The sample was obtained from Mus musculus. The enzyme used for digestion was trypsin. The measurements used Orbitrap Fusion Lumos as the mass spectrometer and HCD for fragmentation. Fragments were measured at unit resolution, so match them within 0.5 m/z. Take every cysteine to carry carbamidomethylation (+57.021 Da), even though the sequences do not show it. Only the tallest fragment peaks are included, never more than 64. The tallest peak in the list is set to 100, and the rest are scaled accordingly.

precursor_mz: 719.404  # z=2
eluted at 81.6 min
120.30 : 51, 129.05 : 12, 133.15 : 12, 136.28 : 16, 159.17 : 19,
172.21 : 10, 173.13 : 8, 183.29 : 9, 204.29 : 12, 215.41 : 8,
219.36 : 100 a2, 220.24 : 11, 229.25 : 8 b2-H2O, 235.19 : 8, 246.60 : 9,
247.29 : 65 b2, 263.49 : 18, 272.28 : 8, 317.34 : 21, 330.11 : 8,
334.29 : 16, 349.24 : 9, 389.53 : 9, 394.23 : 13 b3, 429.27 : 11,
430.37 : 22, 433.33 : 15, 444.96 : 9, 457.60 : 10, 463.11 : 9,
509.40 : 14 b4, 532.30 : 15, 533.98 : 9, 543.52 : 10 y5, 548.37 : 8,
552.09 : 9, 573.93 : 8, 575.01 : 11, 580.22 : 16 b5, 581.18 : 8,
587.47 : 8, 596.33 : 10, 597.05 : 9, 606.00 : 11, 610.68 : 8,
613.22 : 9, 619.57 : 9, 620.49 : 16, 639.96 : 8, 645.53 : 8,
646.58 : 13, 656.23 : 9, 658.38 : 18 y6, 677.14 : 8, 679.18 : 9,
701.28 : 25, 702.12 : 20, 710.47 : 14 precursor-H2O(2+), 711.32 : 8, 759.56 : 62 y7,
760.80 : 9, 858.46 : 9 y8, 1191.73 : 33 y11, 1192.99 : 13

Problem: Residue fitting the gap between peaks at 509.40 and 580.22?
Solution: Here the gap is 70.82, a match for alanine (A) with its residue mass of 71.04.

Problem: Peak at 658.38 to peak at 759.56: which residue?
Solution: Observed 101.18, residue mass 101.05, matched to threonine (T).

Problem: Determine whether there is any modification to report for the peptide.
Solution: No, there is none to report.

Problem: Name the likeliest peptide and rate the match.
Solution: FVFDAVTDVIIAK
ID confidence: very strong

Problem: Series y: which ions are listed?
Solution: y5, y6, y7, y8 and y11.